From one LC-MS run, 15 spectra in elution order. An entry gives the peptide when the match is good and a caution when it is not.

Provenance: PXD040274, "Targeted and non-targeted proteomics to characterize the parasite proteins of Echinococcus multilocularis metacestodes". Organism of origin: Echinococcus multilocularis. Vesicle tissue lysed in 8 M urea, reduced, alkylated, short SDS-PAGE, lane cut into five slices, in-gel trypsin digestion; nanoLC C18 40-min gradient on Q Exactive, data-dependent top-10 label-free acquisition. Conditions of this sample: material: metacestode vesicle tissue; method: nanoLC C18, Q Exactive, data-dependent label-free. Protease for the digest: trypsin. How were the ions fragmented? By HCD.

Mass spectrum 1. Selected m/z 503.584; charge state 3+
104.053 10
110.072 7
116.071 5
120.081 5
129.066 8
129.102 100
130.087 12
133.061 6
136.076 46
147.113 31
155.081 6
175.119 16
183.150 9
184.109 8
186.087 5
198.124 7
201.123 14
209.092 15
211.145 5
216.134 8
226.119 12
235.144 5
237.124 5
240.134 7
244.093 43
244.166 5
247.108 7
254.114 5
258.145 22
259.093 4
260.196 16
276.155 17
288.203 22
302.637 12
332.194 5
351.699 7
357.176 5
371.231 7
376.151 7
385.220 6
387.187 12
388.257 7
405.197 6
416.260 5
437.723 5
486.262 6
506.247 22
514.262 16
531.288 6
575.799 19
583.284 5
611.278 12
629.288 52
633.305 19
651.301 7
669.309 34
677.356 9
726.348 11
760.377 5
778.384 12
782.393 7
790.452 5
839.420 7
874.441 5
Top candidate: KANAEDPLYTEEK selected as M+1
P(correct): 99%
Modified residues: none | Bond coverage: 9 of 12
Fragment annotation:
* 129.102 = y1-H2O
* 629.288 = b6
* 136.076 = Imm-Y
* 669.309 = y5
* 147.113 = y1
* 506.247 = y4
* 258.145 = y2-H2O
* 276.155 = y2
* 514.262 = b5
* 611.278 = b6-H2O
* 387.187 = y3-H2O
* 130.087 = y1-NH3
* 726.348 = b7
* 184.109 = b4-H2O++
* 651.301 = y5-H2O
* 839.420 = b8
* 782.393 = y6
* 405.197 = y3
* 385.220 = b4

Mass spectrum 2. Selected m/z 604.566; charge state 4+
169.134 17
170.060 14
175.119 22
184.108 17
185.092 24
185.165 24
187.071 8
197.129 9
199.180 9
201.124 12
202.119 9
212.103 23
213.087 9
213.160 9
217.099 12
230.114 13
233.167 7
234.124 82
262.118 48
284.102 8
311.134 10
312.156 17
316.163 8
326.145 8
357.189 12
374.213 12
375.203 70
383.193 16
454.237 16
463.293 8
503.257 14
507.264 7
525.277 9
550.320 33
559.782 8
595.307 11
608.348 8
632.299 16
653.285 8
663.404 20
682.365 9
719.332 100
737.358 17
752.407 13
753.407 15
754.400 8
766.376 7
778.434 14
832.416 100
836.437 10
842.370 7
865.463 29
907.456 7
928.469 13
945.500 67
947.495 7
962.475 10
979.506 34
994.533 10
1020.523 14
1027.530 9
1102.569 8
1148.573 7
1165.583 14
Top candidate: QTPNNKAPVDALWNSDISSTKK selected as M+1
P(correct): 90%
Modified residues: none | Bond coverage: 8 of 21
Fragment annotation:
* 979.506 = y9
* 550.320 = y5
* 865.463 = y8
* 212.103 = b2-H2O
* 663.404 = y6
* 312.156 = internal PVD
* 737.358 = b7-NH3
* 383.193 = internal APVD
* 1165.583 = y10
* 778.434 = y7
* 230.114 = b2
* 357.189 = internal NNK
* 962.475 = y9-NH3
* 525.277 = internal PNNKA
* 213.087 = b2-NH3
* 202.119 = a2
* 463.293 = y4
* 559.782 = b11-H2O++
* 326.145 = internal PNN

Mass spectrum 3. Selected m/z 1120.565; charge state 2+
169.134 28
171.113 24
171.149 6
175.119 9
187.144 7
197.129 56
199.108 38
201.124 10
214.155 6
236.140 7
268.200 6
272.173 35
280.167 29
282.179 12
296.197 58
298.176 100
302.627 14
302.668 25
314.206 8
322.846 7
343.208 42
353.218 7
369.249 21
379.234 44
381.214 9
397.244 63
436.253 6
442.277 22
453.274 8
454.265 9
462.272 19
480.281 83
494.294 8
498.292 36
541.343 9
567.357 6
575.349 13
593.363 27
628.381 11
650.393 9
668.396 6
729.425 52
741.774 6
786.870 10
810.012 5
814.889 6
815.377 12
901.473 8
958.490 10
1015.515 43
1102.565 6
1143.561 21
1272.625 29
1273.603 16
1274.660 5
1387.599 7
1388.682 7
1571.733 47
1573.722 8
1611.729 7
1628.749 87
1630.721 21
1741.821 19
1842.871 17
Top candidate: TPVVTIGPSDEQGGGDTSVVAPR selected as M+1
P(correct): 99%
Modified residues: none | Bond coverage: 18 of 22
Fragment annotation:
* 298.176 = b3
* 1628.749 = y17
* 480.281 = b5-H2O
* 397.244 = b4
* 296.197 = internal PVV
* 197.129 = internal PV
* 729.425 = y7
* 1571.733 = y16
* 379.234 = b4-H2O
* 1015.515 = y11
* 343.208 = y3
* 199.108 = b2
* 498.292 = b5
* 272.173 = y2
* 1272.625 = y13
* 280.167 = b3-H2O
* 169.134 = internal PV-CO
* 593.363 = b6-H2O
* 171.113 = a2
* 442.277 = y4
* 369.249 = a4
* 1143.561 = y12
* 1741.821 = y18
* 1842.871 = y19
* 628.381 = y6
* 958.490 = y10
* 201.124 = internal VT
* 175.119 = y1
* 650.393 = b7-H2O
* 541.343 = y5
* 901.473 = y9
* 314.206 = internal VTI
* 1611.729 = b17
* 814.889 = y17++
* 668.396 = b7

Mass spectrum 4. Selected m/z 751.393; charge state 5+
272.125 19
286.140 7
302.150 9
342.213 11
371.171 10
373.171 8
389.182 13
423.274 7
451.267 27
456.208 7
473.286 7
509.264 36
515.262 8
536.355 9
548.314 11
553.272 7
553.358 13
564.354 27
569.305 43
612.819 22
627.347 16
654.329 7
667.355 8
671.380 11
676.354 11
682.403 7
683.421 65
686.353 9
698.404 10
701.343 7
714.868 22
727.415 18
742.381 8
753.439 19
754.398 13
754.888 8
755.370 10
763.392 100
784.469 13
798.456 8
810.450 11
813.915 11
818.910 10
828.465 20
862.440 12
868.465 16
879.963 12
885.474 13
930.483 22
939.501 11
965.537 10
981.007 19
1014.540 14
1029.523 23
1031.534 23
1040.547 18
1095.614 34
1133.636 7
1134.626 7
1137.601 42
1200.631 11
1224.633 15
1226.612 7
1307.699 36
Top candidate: SLIHLYTPDGEKYKPTIAPTPGFSPTADAEHLKR selected as M+2
P(correct): 99%
Modified residues: none | Bond coverage: 19 of 33
Fragment annotation:
* 763.392 = y14++
* 569.305 = y10++
* 1137.601 = y10
* 1307.699 = b24++
* 509.264 = y14+++
* 564.354 = b5
* 451.267 = b4
* 612.819 = y11++
* 714.868 = y13++
* 828.465 = b7
* 753.439 = y6
* 1040.547 = b9
* 727.415 = b6
* 868.465 = y7
* 1224.633 = y11
* 1014.540 = b18++
* 885.474 = y24+++
* 389.182 = internal PGFS
* 754.398 = y14-H2O++
* 553.358 = y4
* 862.440 = y16++
* 939.501 = y8
* 810.450 = b7-H2O
* 813.915 = y15++
* 536.355 = a5
* 686.353 = y12++
* 302.150 = internal PGF
* 515.262 = internal HLYT
* 754.888 = y14-NH3++
* 456.208 = internal PTADA
* 423.274 = a4
* 1226.612 = b11
* 682.403 = y5
* 286.140 = internal SPT

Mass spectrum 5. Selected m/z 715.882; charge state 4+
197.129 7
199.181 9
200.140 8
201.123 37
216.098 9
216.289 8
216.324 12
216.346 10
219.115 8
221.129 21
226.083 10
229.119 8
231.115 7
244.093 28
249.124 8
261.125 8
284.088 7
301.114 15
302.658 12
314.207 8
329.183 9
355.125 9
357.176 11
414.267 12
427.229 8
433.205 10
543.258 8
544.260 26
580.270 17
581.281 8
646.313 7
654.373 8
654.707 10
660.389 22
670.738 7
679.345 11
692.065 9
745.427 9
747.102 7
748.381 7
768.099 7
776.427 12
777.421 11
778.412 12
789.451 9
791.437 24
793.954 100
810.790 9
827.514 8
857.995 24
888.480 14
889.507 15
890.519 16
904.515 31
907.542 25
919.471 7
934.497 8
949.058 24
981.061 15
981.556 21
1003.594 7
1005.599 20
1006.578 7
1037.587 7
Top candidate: DANEGADIIM[Oxidation]VKPGITYLDVIANVRR selected as M+1
P(correct): 90%
Modified residues: oxidation on M10 | Bond coverage: 10 of 25
Fragment annotation:
* 793.954 = y14++
* 244.093 = internal GAD
* 907.542 = y16++
* 857.995 = y15++
* 949.058 = y17-CH4SO++
* 981.556 = y17++ 13C
* 1005.599 = y18-CH4SO++
* 981.061 = y17++
* 301.114 = b3
* 414.267 = y7++
* 357.176 = internal GADI
* 654.707 = y17+++ 13C
* 745.427 = y13++
* 810.790 = y22+++
* 692.065 = y18+++
* 827.514 = y7
* 654.373 = y17+++
* 1037.587 = y18++
* 768.099 = y20+++
* 284.088 = b3-NH3

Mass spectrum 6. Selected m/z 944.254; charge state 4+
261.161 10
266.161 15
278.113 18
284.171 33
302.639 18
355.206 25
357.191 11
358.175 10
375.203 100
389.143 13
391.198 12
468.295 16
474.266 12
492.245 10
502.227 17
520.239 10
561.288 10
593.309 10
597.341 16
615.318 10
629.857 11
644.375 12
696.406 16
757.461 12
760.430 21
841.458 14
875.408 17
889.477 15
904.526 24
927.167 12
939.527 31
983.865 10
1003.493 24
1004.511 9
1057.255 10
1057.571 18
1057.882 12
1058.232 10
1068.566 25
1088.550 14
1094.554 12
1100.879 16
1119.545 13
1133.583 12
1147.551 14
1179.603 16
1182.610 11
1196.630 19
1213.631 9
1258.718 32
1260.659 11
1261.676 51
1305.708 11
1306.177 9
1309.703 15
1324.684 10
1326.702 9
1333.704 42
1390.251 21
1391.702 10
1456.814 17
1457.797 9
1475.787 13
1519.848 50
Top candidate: NIFVEGYGLLGSPGFMKDQAKPLLQEGSVVEIAHK selected as M+2
P(correct): 90%
Modified residues: none | Bond coverage: 16 of 34
Fragment annotation:
* 375.203 = b3
* 1261.676 = y23++
* 1519.848 = y14
* 1333.704 = y25++
* 284.171 = y2
* 939.527 = y9
* 1068.566 = y10
* 355.206 = y3
* 760.430 = y14++
* 1390.251 = y26++
* 1196.630 = y11
* 278.113 = internal GYG
* 597.341 = y5
* 1179.603 = y11-NH3
* 468.295 = y4
* 696.406 = y6
* 889.477 = y25+++
* 1309.703 = y12
* 266.161 = y2-H2O
* 841.458 = y23+++
* 927.167 = y26+++
* 391.198 = internal GYGL
* 474.266 = b4
* 357.191 = b3-H2O
* 983.865 = y28+++
* 358.175 = b3-NH3
* 261.161 = internal IF
* 561.288 = internal PGFMK
* 1324.684 = y25-H2O++

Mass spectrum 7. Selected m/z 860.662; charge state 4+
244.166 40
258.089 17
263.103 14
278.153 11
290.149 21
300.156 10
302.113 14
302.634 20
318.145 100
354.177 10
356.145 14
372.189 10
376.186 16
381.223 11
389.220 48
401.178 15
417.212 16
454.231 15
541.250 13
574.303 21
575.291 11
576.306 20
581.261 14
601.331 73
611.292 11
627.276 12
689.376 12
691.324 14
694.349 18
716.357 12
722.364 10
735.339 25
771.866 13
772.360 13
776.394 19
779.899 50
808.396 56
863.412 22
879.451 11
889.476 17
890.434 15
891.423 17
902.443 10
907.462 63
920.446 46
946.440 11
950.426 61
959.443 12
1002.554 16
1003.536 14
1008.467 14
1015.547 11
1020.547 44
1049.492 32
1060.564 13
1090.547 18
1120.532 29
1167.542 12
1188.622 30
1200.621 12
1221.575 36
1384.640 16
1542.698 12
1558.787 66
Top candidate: GPYVWDVEGNKYLDFLSAYTAVSQGHC[Carbamidomethyl]HPK selected as M+1
P(correct): 90%
Modified residues: carbamidomethylation on C27 | Bond coverage: 14 of 29
Fragment annotation:
* 318.145 = b3
* 950.426 = y8
* 389.220 = a4
* 244.166 = y2
* 1221.575 = y11
* 1049.492 = y9
* 1120.532 = y10
* 735.339 = y6
* 290.149 = a3
* 376.186 = internal LDF
* 1384.640 = y12
* 417.212 = b4
* 541.250 = y4
* 771.866 = y14++
* 959.443 = y17++
* 1542.698 = y14
* 611.292 = y11++
* 946.440 = b8
* 381.223 = y3
* 372.189 = internal VSQG

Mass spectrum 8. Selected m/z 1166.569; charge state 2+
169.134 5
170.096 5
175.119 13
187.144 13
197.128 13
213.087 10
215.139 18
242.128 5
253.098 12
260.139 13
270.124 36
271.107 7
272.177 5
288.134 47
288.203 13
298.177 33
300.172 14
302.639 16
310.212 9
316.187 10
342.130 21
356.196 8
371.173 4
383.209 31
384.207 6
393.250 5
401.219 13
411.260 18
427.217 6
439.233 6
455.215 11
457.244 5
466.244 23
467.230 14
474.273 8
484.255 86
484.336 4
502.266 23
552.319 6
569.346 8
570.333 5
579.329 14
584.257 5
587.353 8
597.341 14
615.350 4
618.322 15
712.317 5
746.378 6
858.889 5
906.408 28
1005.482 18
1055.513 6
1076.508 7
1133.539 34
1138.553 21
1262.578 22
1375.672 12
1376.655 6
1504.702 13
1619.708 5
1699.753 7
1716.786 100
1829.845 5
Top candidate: WTLTIPDEIEGAVC[Carbamidomethyl]QGSGEIR selected as M+1
P(correct): 99%
Modified residues: carbamidomethylation on C14 | Bond coverage: 16 of 20
Fragment annotation:
* 1716.786 = y16
* 484.255 = b4-H2O
* 288.134 = b2
* 270.124 = b2-H2O
* 1133.539 = y11
* 298.177 = internal TLT-H2O
* 383.209 = b3-H2O
* 906.408 = y8
* 502.266 = b4
* 1262.578 = y12
* 342.130 = internal PDE
* 215.139 = internal TL
* 1005.482 = y9
* 618.322 = y6
* 597.341 = b5-H2O
* 288.203 = y2
* 401.219 = b3
* 187.144 = internal TL-CO
* 175.119 = y1
* 1504.702 = y14
* 260.139 = a2
* 197.128 = internal TL-H2O
* 1375.672 = y13
* 455.215 = internal IPDE
* 316.187 = internal TLT
* 213.087 = internal PD
* 587.353 = a5
* 474.273 = y4
* 1699.753 = y16-NH3
* 1076.508 = y10
* 746.378 = y7
* 427.217 = internal TIPD
* 457.244 = y4-NH3
* 584.257 = internal PDEIE
* 1829.845 = y17
* 858.889 = y16++
* 615.350 = b5

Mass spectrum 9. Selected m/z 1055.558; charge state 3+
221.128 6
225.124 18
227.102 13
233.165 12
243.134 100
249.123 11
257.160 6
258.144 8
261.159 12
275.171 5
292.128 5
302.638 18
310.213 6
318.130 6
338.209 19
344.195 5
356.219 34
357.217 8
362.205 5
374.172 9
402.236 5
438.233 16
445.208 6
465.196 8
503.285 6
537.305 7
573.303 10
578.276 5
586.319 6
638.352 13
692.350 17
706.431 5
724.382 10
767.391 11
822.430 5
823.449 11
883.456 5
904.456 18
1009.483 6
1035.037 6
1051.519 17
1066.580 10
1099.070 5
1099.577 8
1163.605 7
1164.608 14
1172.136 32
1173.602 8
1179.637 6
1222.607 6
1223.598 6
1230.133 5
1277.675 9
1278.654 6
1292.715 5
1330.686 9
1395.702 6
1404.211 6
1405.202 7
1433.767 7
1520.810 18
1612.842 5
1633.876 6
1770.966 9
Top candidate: ELLFTTDPEFAKHISGVILFHETVYQK selected as M+2
P(correct): 99%
Modified residues: none | Bond coverage: 17 of 26
Fragment annotation:
* 243.134 = b2
* 356.219 = b3
* 1172.136 = y20++
* 338.209 = b3-H2O
* 904.456 = y7
* 1520.810 = y13
* 225.124 = b2-H2O
* 1051.519 = y8
* 438.233 = y3
* 1164.608 = y9
* 638.352 = y5
* 227.102 = internal PE
* 233.165 = internal LF-CO
* 261.159 = internal LF
* 249.123 = internal FT
* 767.391 = y6
* 573.303 = internal PEFAK
* 374.172 = internal PEF
* 1770.966 = y15
* 1330.686 = y23++
* 1277.675 = y10
* 258.144 = y2-NH3
* 465.196 = internal FTTD
* 537.305 = y4
* 1163.605 = y20-NH3++
* 1433.767 = y12
* 1633.876 = y14
* 257.160 = y2-H2O
* 1404.211 = y24++
* 503.285 = b4
* 1395.702 = y24-NH3++
* 445.208 = internal PEFA
* 318.130 = internal TTD
* 586.319 = b5-H2O
* 221.128 = internal FT-CO
* 275.171 = y2
* 292.128 = internal YQ
* 362.205 = internal LFT
* 344.195 = internal LFT-H2O

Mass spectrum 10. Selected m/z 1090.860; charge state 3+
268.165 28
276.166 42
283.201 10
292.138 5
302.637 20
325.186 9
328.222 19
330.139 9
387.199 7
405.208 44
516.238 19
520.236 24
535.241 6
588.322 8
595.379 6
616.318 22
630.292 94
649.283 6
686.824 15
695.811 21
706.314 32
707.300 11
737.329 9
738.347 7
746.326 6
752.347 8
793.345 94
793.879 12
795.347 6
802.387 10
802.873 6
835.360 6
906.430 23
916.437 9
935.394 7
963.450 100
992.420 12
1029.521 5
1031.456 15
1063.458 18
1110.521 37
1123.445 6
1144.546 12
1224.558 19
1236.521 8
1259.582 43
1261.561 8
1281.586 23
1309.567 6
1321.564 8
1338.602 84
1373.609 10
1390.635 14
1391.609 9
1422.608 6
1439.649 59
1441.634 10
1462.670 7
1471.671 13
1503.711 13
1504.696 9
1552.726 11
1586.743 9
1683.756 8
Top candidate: TLIPVAGPGHWNDLDMLTGGNFGLSWDETR selected as M+1
P(correct): 98%
Modified residues: none | Bond coverage: 17 of 29
Fragment annotation:
* 963.450 = y8
* 793.345 = y6
* 1338.602 = y12
* 1439.649 = y13
* 405.208 = y3
* 276.166 = y2
* 1110.521 = y9
* 706.314 = y5
* 268.165 = internal PVA
* 520.236 = y4
* 906.430 = y7
* 1281.586 = y11
* 1224.558 = y10
* 328.222 = b3
* 1471.671 = y27++
* 1552.726 = y14
* 1373.609 = y25++
* 330.139 = internal TGGN
* 325.186 = internal PVAG
* 1321.564 = y12-NH3
* 1683.756 = y15
* 1462.670 = y27-H2O++
* 387.199 = y3-H2O
* 1422.608 = y13-NH3
* 595.379 = b6
* 292.138 = internal PGH

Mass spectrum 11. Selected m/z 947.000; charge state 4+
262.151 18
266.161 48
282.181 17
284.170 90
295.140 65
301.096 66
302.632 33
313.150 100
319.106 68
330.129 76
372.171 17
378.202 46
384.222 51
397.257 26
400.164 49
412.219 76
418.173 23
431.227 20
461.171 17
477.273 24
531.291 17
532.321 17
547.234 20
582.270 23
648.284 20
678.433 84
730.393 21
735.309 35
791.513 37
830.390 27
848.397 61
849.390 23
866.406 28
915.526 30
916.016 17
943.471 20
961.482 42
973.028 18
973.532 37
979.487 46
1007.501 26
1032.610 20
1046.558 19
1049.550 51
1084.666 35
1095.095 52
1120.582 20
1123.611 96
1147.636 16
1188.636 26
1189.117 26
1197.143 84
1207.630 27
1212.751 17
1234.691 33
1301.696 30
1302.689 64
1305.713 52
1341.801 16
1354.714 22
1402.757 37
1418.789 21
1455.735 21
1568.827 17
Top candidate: C[Carbamidomethyl]GTVFTSIIPTNVFGPFDNFNLEKGHVLPALIHK selected as M+2
P(correct): 90%
Competing matches: C[Carbamidomethyl]GTVFTSIIPTN[Deamidated]VFGPFDNFNLEKGHVLPALIHK selected as M+1 (10%)
The extra dalton could be deamidation or an isotope peak.
Modified residues: carbamidomethylation on C1 | Bond coverage: 17 of 33
Fragment annotation, taking the likeliest candidate:
* 313.150 = internal PTN
* 1123.611 = y20++
* 284.170 = y2
* 678.433 = y6
* 1197.143 = y21++
* 412.219 = internal PTNV
* 319.106 = b3
* 301.096 = b3-H2O
* 295.140 = internal PTN-H2O
* 848.397 = b8-H2O
* 1095.095 = y19++
* 400.164 = b4-H2O
* 266.161 = y2-H2O
* 979.487 = b9
* 961.482 = b9-H2O
* 791.513 = y7
* 1402.757 = y25++
* 973.532 = y17++ 13C
* 1084.666 = y10
* 735.309 = b7-H2O
* 915.526 = y16++
* 866.406 = b8
* 1188.636 = y21-NH3++
* 397.257 = y3
* 418.173 = b4
* 730.393 = y19+++
* 648.284 = b6-H2O
* 547.234 = b5-H2O
* 1046.558 = y18++
* 973.028 = y17++
* 282.181 = internal LPA
* 532.321 = internal PALIH
* 1212.751 = y11
* 1341.801 = y12

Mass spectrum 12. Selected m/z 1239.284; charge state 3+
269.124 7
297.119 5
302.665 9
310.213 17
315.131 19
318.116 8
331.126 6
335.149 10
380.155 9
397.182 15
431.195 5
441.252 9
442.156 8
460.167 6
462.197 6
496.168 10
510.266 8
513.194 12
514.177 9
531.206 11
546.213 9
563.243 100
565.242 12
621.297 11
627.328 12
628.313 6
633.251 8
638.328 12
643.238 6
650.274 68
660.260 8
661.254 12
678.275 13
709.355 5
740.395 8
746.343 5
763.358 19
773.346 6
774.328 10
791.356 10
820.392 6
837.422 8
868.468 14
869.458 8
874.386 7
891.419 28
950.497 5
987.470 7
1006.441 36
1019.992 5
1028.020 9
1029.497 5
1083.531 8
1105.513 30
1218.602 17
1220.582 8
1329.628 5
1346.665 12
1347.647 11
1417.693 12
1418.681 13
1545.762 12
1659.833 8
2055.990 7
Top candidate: ISENEAFPVLMGELQPNGQLQAQIVDQLSPMC[Carbamidomethyl]R selected as M+3
P(correct): 75%
Competing matches: ISENEAFPVLMGELQPN[Deamidated]GQLQAQIVDQLSPMC[Carbamidomethyl]R selected as M+2 (10%)
The extra dalton could be deamidation or an isotope peak.
Fragment annotation, taking the likeliest candidate:
* 563.243 = y4
* 650.274 = y5
* 1006.441 = y8
* 1105.513 = y9
* 891.419 = y7
* 763.358 = y6
* 315.131 = internal NEA
* 310.213 = internal PVL
* 1218.602 = y10
* 397.182 = internal QPNG
* 1346.665 = y11
* 1545.762 = y13
* 638.328 = internal PNGQLQ
* 1417.693 = b13
* 791.356 = b7
* 774.328 = b7-NH3
* 335.149 = y2
* 546.213 = y4-NH3
* 1028.020 = y18++
* 441.252 = internal PVLM
* 510.266 = internal PNGQL
* 633.251 = y5-NH3
* 1083.531 = b10-NH3
* 269.124 = internal PNG
* 987.470 = b9
* 874.386 = y7-NH3
* 331.126 = internal SEN
* 462.197 = internal NEAF
* 460.167 = internal SENE
* 773.346 = b7-H2O
* 709.355 = y12++
* 431.195 = internal LMGE
* 1329.628 = y11-NH3
* 746.343 = y6-NH3
* 297.119 = internal NEA-H2O

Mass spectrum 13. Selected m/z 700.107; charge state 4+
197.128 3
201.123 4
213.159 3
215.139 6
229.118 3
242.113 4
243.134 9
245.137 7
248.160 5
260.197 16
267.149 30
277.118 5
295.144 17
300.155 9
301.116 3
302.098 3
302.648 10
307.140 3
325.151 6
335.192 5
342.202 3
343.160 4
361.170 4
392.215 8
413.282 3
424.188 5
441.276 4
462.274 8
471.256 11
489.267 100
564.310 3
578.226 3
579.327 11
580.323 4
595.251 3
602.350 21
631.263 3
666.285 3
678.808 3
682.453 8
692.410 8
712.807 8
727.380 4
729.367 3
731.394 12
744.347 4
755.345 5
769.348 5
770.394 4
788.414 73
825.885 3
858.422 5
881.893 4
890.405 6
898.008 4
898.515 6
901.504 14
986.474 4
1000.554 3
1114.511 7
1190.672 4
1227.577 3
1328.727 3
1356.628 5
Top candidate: FFEGNAQQM[Oxidation]YHALLEVLGELPGSTK selected as M+2
P(correct): 85%
Modified residues: oxidation on M9 | Bond coverage: 12 of 24
Fragment annotation:
* 489.267 = y5
* 788.414 = y8
* 267.149 = a2
* 602.350 = y6
* 295.144 = b2
* 901.504 = y9
* 731.394 = y7
* 471.256 = y5-H2O
* 300.155 = internal LGE
* 243.134 = internal LE
* 392.215 = y4
* 245.137 = y5++
* 215.139 = internal LE-CO
* 335.192 = y3
* 248.160 = y2
* 424.188 = b3
* 277.118 = internal FE
* 242.113 = internal PGS
* 343.160 = internal PGST
* 201.123 = internal EV-CO
* 342.202 = internal LEV
* 213.159 = internal VL
* 595.251 = b5
* 578.226 = b5-NH3
* 301.116 = internal EGN
* 229.118 = internal EV
* 666.285 = b6

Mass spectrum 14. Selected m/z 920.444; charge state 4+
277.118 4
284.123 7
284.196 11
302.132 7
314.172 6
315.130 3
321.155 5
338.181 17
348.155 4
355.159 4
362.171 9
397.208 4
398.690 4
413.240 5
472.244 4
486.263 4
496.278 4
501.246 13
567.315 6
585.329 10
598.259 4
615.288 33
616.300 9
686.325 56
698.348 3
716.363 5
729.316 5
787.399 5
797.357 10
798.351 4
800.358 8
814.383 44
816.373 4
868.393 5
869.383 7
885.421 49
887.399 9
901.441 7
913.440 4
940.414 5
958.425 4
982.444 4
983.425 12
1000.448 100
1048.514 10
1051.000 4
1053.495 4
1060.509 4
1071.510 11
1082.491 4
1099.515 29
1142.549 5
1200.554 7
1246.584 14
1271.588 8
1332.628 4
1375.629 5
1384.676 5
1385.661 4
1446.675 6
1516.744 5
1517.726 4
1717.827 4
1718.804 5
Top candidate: VLAETAMANFLASDFEHISALAEFVDAQANYYR selected as M+1
P(correct): 98%
Modified residues: none | Bond coverage: 19 of 32
Fragment annotation:
* 1000.448 = y8
* 686.325 = y5
* 885.421 = y7
* 814.383 = y6
* 615.288 = y4
* 1099.515 = y9
* 338.181 = y2
* 1246.584 = y10
* 501.246 = y3
* 983.425 = y8-NH3
* 284.196 = b3
* 1048.514 = b10
* 797.357 = y6-NH3
* 585.329 = b6
* 362.171 = internal FVD
* 901.441 = b9
* 302.132 = internal AET
* 284.123 = internal AET-H2O
* 567.315 = b6-H2O
* 1446.675 = y12
* 314.172 = internal LAE
* 716.363 = b7
* 1375.629 = y11
* 868.393 = y7-NH3
* 787.399 = b8
* 413.240 = b4
* 321.155 = y2-NH3
* 1717.827 = y15
* 496.278 = b5-H2O
* 348.155 = internal AEF
* 598.259 = y4-NH3
* 277.118 = internal FE
* 1051.000 = b20-H2O++
* 982.444 = y8-H2O
* 1082.491 = y9-NH3
* 315.130 = internal DAQ
* 698.348 = b7-H2O

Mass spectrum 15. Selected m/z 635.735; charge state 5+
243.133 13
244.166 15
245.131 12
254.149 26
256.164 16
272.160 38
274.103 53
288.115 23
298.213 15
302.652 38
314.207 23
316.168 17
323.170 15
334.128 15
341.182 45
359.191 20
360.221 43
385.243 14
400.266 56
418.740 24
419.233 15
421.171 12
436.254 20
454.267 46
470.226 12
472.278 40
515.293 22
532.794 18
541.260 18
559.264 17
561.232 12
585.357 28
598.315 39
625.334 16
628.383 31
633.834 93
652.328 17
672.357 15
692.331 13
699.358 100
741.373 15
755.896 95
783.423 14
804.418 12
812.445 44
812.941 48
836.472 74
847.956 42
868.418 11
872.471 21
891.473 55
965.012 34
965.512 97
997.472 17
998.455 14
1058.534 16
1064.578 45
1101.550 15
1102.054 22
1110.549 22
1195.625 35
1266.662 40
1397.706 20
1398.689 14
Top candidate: SLISAISEAVSGEFSALLMAMVEHAIDRPK selected as M+2
P(correct): 99%
Modified residues: none | Bond coverage: 20 of 29
Fragment annotation:
* 699.358 = y12++
* 965.512 = y8
* 755.896 = y13++
* 633.834 = y11++
* 836.472 = y7
* 400.266 = y3
* 891.473 = y16++
* 274.103 = internal SGE
* 812.941 = y14++ 13C
* 454.267 = b5-H2O
* 1064.578 = y9
* 812.445 = y14++
* 847.956 = y15++
* 472.278 = b5
* 1266.662 = y11
* 598.315 = y10++
* 272.160 = internal ISA
* 1195.625 = y10
* 965.012 = y17++
* 628.383 = y5
* 585.357 = b6
* 254.149 = internal ISA-H2O
* 418.740 = y7++
* 314.207 = b3
* 1102.054 = y20++ 13C
* 515.293 = y4
* 872.471 = b9
* 1397.706 = y12
* 359.191 = internal SAIS
* 532.794 = y9++
* 316.168 = internal LMA
* 244.166 = y2
* 1101.550 = y20++
* 298.213 = internal ALL
* 385.243 = internal LISA
* 783.423 = b8-H2O
* 421.171 = internal SGEF
* 245.131 = internal LM